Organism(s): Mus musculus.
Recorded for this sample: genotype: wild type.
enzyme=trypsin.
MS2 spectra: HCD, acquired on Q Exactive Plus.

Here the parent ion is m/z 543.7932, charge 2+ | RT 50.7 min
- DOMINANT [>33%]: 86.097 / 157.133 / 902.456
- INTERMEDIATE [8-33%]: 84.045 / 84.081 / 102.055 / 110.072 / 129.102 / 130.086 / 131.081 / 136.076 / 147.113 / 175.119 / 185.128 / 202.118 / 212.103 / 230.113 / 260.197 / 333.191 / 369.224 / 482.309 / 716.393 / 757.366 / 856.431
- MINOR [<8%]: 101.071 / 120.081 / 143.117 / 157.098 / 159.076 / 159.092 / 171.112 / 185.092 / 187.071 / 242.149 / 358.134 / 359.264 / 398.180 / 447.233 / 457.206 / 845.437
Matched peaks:
84.05,immonium E-H2O
84.08,immonium K-NH3
86.10,immonium L/I
102.06,immonium E
129.10,y_1-H2O
130.09,y_1-NH3
143.12,int. LG-CO
147.11,y_1
157.13,a_2
159.08,int. GE-CO
171.11,int. LG
185.13,b_2
187.07,int. GE
242.15,b_3
260.20,y_2
358.13,int. ENN
359.26,y_3
457.21,int. NNEV
716.39,y_6
845.44,y_7
902.46,y_8
Sequence: ALGENNEVLK
Probability correct: 99%
Mods: none
Calculated monoisotopic mass: 1085.5717 Da
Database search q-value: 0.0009
Source protein: Aspartate aminotransferase, mitochondrial (Got2, P05202)
Measured neutral mass: 1085.572 Da
Specificity: one end was not made by the enzyme
Residues the ladder does not order: A1-L2, N5-E7